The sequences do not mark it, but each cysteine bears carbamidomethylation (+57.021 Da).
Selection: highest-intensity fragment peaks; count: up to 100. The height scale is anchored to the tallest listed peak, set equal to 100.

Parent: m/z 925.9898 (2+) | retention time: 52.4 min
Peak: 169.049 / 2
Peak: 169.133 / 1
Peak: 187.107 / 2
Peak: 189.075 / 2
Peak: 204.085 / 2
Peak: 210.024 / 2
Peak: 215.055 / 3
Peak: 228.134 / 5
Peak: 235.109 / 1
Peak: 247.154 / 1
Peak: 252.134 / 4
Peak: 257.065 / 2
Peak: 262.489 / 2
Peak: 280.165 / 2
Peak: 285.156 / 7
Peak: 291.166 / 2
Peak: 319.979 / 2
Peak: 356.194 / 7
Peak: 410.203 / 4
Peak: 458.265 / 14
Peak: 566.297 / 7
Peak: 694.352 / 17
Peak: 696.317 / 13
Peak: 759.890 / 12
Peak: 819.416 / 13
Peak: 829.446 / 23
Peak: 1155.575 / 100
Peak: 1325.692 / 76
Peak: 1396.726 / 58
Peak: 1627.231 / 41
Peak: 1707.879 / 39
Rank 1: NLGAVAGLGLYQGAFQSGK
Confidence: very strong
Also possible: none close
Modifications: none
Calculated monoisotopic mass: 1849.9686 Da
Error: -1.9 ppm
Species: Clavibacter nebraskensis
Neutral mass: 1849.965 Da
Order taken from the database: N1-L2, G7-L8, G9-Q12, G13-A14, F15-Q16, S17-K19
Ion assignments: y11 1155.58, y13 1325.69, y14 1396.73, y7 694.35, b4 356.19, y5 566.30, b3 285.16, b2 228.13, y2-NH3 187.11, y3 291.17

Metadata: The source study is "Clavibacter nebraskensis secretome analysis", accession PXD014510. The biological source of the sample is Clavibacter nebraskensis NCPPB 2581. Experimental condition: material: bacterial secretome; strain: DOAB232 (weakly aggressive); medium: tomato xylem sap (non-host). For digestion, trypsin was used. Acquisition instrument: Q Exactive.